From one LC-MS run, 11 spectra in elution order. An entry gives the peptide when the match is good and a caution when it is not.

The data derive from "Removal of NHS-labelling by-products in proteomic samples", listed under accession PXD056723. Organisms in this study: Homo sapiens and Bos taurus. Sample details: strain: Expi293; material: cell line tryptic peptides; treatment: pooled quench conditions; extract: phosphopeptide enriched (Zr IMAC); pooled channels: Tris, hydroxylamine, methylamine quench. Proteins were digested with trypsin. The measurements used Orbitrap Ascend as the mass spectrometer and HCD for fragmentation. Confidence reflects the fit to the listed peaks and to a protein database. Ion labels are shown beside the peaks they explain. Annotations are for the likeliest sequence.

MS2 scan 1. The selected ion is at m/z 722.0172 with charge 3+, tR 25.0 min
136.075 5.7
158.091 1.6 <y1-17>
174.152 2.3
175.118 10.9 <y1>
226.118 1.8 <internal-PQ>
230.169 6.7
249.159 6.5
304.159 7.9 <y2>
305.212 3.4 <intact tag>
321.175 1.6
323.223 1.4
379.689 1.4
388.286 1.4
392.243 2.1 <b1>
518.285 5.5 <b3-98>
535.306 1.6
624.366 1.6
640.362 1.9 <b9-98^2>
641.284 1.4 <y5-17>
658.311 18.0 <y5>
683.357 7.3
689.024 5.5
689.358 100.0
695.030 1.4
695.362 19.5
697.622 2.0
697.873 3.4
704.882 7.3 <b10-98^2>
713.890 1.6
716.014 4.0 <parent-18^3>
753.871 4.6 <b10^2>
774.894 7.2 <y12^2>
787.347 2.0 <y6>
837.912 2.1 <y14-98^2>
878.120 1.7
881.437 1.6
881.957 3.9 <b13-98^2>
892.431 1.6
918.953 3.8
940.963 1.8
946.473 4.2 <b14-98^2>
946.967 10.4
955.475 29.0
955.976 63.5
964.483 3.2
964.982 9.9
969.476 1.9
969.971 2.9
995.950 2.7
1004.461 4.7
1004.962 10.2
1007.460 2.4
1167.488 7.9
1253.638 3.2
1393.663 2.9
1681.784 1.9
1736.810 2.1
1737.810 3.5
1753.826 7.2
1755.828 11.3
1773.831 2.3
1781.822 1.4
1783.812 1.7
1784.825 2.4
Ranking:
- (+304.21)-SGS(+79.97)GGGSAK(+304.21)EPQEER	highly likely
Calculated monoisotopic mass: 2163.0454 Da
Share of listed intensity explained: 20%

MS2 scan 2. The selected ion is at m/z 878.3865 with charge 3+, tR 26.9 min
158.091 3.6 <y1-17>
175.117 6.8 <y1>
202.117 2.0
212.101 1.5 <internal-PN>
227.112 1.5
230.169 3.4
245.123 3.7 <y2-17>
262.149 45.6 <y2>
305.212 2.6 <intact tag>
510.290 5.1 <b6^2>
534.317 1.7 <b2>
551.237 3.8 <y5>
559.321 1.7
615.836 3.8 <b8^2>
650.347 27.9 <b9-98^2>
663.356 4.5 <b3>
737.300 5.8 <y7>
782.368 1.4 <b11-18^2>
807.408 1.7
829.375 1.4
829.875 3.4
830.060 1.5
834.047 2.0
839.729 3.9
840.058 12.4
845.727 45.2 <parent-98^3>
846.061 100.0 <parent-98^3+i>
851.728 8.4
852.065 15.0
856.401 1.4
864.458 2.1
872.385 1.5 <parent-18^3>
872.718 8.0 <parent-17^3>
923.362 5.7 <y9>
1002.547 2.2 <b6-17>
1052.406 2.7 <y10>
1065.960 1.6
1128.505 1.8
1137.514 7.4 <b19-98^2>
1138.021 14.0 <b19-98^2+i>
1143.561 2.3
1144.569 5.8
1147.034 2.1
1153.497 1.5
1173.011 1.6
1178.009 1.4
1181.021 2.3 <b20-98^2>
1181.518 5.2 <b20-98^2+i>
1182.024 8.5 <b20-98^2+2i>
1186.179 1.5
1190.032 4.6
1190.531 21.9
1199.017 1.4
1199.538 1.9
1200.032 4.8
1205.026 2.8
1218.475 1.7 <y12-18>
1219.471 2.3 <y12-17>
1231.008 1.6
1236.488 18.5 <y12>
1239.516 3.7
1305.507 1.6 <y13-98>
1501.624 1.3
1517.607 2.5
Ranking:
- (+304.21)-TQEISRPNS(+79.97)PSEGEGESSDSR	almost certain
Calculated monoisotopic mass: 2632.1575 Da
Share of listed intensity explained: 73%

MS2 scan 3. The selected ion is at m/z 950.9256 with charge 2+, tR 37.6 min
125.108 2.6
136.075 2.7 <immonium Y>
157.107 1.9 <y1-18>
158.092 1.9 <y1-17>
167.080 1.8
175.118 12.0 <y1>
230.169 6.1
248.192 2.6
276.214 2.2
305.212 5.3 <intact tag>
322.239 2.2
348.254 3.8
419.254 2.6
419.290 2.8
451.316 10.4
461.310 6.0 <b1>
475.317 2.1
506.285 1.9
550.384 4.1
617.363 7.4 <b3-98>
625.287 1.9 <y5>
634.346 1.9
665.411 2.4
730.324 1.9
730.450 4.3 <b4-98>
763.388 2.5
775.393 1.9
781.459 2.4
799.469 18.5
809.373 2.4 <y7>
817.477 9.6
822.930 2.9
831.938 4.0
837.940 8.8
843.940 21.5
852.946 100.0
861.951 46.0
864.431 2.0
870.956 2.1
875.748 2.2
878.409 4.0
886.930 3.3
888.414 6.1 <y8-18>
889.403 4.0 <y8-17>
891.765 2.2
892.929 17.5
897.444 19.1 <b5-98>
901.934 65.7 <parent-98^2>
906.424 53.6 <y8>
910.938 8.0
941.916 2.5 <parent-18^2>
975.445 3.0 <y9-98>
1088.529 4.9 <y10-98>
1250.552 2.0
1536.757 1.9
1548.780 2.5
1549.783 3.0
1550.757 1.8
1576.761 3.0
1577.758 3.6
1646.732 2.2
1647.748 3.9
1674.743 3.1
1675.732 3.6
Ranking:
- (+304.21)-RSS(+79.97)LS(+79.97)PPSSAYER	more likely than not
- (+304.21)-RS(+79.97)SLS(+79.97)PPSSAYER	less likely
These differ only in where the modification sits.

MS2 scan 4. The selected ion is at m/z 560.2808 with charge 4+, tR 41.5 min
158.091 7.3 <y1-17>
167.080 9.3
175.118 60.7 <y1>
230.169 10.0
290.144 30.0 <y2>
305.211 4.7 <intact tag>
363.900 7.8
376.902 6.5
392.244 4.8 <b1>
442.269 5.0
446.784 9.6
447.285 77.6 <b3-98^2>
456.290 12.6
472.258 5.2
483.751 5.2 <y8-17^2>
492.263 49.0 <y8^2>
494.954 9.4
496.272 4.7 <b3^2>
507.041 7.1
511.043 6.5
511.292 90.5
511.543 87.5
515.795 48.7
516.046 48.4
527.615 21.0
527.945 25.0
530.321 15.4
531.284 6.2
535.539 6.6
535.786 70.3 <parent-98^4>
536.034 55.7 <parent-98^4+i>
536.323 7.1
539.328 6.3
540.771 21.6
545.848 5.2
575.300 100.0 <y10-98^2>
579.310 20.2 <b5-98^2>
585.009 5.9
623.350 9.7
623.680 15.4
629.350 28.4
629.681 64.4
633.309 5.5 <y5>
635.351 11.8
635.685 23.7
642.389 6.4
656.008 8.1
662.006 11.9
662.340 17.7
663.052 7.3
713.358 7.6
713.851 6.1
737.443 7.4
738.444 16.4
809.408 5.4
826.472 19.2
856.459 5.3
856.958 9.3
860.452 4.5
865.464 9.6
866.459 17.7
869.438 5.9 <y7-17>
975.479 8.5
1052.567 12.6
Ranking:
- (+304.21)-SK(+304.21)S(+79.97)PS(+79.97)PPRLTEDR	almost certain
Calculated monoisotopic mass: 2237.1104 Da
Share of listed intensity explained: 38%

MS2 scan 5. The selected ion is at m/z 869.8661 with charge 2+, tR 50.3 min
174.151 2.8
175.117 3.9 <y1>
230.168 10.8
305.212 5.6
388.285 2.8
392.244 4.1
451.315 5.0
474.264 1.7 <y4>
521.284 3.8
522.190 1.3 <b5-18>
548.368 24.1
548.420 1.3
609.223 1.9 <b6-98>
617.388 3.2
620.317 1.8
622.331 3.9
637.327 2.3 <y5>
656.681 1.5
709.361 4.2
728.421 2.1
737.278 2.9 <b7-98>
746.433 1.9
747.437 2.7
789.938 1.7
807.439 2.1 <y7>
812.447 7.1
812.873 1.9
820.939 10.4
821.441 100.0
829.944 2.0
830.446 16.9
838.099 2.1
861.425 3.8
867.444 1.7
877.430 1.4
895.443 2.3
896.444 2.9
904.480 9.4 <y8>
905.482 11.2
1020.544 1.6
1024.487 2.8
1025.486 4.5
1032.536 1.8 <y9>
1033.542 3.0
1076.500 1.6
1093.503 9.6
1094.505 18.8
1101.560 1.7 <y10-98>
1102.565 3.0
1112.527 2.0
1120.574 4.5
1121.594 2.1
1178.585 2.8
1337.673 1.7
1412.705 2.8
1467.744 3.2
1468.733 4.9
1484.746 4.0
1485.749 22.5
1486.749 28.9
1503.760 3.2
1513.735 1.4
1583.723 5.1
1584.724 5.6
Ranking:
- (+42.01)-SESGHS(+79.97)QPGLYGIER	more likely than not
- (+42.01)-S(+79.97)ESGHSQPGLYGIER	less likely
These differ only in where the modification sits.

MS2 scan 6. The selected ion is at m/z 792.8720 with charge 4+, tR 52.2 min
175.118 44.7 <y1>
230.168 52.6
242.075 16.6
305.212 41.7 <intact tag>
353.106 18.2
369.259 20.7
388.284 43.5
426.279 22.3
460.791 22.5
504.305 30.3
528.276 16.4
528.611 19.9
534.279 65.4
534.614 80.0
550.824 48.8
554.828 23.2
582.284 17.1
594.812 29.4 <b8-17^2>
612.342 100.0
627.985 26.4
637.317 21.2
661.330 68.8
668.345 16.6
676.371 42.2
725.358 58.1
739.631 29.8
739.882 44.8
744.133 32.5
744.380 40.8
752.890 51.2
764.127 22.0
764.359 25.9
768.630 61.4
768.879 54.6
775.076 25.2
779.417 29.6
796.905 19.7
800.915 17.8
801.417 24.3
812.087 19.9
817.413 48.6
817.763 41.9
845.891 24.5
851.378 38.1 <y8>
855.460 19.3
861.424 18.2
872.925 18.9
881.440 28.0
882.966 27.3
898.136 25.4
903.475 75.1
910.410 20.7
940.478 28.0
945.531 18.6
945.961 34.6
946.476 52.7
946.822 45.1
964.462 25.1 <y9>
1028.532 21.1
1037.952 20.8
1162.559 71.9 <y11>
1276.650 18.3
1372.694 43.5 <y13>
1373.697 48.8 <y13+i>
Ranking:
- (+304.21)-LREQGTESRSS(+79.97)T(+79.97)PLPTISSSAENTR	less likely
- (+304.21)-LREQGTES(+79.97)RSST(+79.97)PLPTISSSAENTR	less likely
- (+304.21)-LREQGTESRS(+79.97)ST(+79.97)PLPTISSSAENTR	less likely
- (+304.21)-LREQGT(+79.97)ESRSST(+79.97)PLPTISSSAENTR	less likely
These differ only in where the modification sits.

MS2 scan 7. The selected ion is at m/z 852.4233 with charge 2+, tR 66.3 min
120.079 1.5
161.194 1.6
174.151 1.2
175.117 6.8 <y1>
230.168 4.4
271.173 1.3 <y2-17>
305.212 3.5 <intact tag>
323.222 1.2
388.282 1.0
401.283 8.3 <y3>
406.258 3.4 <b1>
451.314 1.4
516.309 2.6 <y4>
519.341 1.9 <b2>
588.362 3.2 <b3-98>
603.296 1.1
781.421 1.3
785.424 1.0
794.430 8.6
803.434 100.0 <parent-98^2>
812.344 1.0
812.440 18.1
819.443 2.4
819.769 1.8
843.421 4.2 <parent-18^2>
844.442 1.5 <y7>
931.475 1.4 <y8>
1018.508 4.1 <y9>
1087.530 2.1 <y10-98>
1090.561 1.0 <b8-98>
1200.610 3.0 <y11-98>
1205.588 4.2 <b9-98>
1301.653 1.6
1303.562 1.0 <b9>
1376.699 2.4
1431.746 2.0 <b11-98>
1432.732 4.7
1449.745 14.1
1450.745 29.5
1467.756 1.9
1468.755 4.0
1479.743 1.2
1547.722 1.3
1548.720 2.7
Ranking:
- (+304.21)-TLS(+79.97)SSAQEDIIR	almost certain
Calculated monoisotopic mass: 1702.8463 Da
Share of listed intensity explained: 58%

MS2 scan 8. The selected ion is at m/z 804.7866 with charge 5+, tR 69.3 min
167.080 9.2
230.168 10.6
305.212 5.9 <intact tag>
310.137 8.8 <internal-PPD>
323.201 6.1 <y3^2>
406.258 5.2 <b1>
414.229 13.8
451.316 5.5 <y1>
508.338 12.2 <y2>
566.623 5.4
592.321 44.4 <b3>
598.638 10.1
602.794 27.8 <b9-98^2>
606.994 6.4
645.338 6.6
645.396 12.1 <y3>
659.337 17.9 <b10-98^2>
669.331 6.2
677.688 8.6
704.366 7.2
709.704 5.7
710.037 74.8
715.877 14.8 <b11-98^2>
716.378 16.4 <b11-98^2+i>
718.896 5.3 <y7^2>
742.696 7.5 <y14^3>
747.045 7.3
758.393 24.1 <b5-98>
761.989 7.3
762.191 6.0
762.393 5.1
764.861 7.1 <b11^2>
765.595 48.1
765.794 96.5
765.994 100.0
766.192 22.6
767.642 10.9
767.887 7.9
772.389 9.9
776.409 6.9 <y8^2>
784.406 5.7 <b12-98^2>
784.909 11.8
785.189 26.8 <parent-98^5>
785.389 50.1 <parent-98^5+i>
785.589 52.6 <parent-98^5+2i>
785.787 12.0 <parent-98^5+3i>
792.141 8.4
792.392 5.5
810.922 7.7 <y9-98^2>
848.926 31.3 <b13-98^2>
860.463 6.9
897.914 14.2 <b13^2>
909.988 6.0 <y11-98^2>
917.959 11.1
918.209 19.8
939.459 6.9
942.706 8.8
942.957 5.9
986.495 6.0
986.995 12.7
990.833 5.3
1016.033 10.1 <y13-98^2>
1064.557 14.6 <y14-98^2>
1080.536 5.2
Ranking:
- (+304.21)-TGEPS(+79.97)PPHDILHEPPDVVS(+79.97)DDEK(+304.21)DHGK(+304.21)	almost certain
Calculated monoisotopic mass: 4018.9173 Da
Share of listed intensity explained: 43%

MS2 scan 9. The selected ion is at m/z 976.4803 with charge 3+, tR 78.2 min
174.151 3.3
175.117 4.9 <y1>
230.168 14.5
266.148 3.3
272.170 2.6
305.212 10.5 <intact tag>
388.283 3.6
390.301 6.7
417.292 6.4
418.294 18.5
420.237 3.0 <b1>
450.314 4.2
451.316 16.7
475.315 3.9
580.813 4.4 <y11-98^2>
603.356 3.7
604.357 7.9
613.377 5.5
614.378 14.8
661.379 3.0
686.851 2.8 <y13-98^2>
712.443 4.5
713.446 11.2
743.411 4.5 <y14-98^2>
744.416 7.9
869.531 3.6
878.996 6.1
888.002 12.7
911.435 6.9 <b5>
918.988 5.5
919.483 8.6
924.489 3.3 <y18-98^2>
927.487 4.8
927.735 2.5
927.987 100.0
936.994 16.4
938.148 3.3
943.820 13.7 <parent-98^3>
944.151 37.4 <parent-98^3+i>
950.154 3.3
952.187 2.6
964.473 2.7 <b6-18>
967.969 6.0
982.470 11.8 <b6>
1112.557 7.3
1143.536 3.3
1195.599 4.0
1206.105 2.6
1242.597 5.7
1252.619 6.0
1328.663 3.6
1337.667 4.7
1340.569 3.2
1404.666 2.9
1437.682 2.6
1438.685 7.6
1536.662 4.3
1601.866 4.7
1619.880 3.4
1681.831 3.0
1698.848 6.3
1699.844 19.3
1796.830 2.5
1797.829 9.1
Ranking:
- (+304.21)-DFTNEAPPAPLPDASASPLS(+79.97)PHRR	about even
- (+304.21)-DFTNEAPPAPLPDASAS(+79.97)PLSPHRR	less likely
- (+304.21)-DFTNEAPPAPLPDAS(+79.97)ASPLSPHRR	less likely
These differ only in where the modification sits.

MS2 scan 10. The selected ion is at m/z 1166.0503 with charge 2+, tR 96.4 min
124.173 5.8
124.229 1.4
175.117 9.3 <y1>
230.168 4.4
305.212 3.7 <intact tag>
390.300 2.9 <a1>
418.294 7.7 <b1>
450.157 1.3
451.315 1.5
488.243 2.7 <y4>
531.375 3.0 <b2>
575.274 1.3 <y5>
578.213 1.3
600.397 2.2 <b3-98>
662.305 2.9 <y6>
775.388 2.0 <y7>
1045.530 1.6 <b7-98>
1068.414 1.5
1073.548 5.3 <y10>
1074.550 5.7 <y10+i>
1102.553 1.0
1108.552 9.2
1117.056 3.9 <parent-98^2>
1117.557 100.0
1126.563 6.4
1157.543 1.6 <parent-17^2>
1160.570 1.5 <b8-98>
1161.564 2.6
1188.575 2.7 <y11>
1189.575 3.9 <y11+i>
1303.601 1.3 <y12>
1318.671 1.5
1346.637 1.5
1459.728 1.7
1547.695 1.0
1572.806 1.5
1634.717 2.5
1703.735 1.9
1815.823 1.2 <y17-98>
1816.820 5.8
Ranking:
- (+304.21)-LLS(+79.97)SNEDDANILSSPTDR	more likely than not
- (+304.21)-LLSS(+79.97)NEDDANILSSPTDR	less likely
These differ only in where the modification sits.

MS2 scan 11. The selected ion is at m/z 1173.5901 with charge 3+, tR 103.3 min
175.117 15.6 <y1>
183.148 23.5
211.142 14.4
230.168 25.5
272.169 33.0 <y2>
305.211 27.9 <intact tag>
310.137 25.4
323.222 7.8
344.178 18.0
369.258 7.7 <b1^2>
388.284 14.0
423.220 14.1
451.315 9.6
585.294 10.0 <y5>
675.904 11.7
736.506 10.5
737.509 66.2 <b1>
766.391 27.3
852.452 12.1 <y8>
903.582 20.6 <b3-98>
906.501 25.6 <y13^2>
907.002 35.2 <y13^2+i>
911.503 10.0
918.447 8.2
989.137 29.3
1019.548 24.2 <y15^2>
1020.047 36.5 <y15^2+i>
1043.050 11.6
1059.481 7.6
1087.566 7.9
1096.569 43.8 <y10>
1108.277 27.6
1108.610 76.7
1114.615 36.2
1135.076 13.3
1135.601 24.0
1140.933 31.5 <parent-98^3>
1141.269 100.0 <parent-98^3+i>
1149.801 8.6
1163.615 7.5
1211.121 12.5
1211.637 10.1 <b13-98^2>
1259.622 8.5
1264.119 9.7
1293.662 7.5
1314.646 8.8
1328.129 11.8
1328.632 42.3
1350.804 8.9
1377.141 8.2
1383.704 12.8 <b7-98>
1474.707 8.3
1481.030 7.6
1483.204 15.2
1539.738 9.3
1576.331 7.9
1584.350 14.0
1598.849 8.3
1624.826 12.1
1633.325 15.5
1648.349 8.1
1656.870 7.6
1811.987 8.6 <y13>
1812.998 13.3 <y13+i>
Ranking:
- (+304.21)-K(+304.21)PS(+79.97)PSES(+79.97)PEPWK(+304.21)PFPAVSPEPR	more likely than not
- (+304.21)-K(+304.21)PS(+79.97)PS(+79.97)ESPEPWK(+304.21)PFPAVSPEPR	less likely
These differ only in where the modification sits.